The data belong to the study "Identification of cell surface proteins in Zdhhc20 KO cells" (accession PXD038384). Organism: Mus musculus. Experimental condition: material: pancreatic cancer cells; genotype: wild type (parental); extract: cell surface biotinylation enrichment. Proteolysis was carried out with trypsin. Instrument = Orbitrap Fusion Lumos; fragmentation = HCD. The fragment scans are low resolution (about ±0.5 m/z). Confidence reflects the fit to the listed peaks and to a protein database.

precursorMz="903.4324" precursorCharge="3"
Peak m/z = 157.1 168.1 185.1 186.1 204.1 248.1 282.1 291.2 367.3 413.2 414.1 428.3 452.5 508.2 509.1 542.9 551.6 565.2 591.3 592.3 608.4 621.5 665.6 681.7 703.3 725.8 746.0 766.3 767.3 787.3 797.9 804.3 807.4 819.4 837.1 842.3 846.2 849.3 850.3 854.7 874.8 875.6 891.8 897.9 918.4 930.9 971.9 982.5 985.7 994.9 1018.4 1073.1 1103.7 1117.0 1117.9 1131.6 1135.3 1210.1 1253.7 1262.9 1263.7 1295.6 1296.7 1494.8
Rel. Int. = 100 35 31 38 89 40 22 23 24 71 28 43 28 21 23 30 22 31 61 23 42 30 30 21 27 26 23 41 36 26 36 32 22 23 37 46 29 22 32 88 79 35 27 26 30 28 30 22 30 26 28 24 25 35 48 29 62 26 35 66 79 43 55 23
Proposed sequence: SPPSAGSHQGPVIYAQLDHSGGHHSGK
Confidence: 99%
Next best: none
Elemental formula: C116H174N38O38; Calculated monoisotopic mass: 2707.2851 Da; Precursor mass error: -3.6 ppm; Share of listed intensity explained: 51%; Precursor neutral mass: 2707.275 Da; Stretches of unproven order: S4-A5, G6-H8, G10-V12, S20-G22
Peak identities: 157.1 (a2); 204.1 (y2); 854.7 (b26+++); 874.8 (y26+++); 1262.9 (y25++); 1135.3 (y22++); 842.3 (y25+++); 428.3 (y4); 608.4 (b13++); 766.3 (y8); 186.1 (y2-H2O); 837.1 (b17-H2O++); 804.3 (y15++); 185.1 (b2); 565.2 (y5); 971.9 (b19++); 665.6 (y13++); 846.2 (b17++); 1131.6 (y11); 452.5 (y9++); 930.9 (y18++); 1018.4 (y10); 703.3 (b8-H2O or y20-H2O+++); 1210.1 (b24++); 725.8 (b15++); 994.9 (y19++); 291.2 (y3); 282.1 (b3); 849.3 (b9)